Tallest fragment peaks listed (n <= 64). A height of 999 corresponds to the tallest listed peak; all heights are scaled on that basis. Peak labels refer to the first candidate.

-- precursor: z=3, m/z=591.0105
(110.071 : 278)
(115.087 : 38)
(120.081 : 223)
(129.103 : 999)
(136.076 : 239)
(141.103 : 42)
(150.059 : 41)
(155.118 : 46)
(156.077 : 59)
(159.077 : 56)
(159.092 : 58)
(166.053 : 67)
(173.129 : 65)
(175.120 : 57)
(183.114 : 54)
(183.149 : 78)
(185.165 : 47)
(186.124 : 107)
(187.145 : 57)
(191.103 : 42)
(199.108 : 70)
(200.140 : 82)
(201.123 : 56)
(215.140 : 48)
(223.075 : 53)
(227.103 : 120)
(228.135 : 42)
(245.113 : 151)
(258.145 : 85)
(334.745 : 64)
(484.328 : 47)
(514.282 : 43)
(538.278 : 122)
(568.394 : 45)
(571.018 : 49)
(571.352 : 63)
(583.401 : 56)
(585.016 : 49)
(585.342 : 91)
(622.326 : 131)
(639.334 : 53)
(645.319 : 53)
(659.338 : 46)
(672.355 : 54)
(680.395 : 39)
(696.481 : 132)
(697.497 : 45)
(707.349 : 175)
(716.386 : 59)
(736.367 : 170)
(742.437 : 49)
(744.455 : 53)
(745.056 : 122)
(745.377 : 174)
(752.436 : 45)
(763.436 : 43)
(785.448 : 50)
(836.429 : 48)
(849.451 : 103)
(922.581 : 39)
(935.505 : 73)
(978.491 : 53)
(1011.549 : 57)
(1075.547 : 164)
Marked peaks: 166.053 -> y1, 223.075 -> y2, 622.326 -> y6, 736.367 -> y7, 849.451 -> y8, 978.491 -> y9, 1075.547 -> y10, 538.278 -> y10(2+), 200.140 -> b2, 484.328 -> b5, 583.401 -> b6, 696.481 -> b7, 922.581 -> b9, 159.077 -> y2-CH4SO, 785.448 -> y8-CH4SO, 1011.549 -> y10-CH4SO, 183.114 -> b2-NH3, 141.103 -> b3-H2O(2+), 585.016 -> prec-H2O(3+), 585.342 -> prec-NH3(3+), 228.135 -> internal AVG
Sequence: KAVGKVIPELNGKLTGM(+15.99), 0.50; KAVGKVLPELNGKLTGM(+15.99), 0.50

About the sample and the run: Species listed for the study: Escherichia coli and Homo sapiens. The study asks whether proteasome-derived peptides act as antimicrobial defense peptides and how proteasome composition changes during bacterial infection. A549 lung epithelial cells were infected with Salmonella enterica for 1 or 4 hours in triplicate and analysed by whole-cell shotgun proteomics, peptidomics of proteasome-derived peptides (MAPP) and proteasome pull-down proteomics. Recorded for this sample: strain: A549; material: cells. The peptides were not produced by a protease digestion step. The peptide ions were fragmented by HCD; the mass spectrometer was Orbitrap Exploris 480.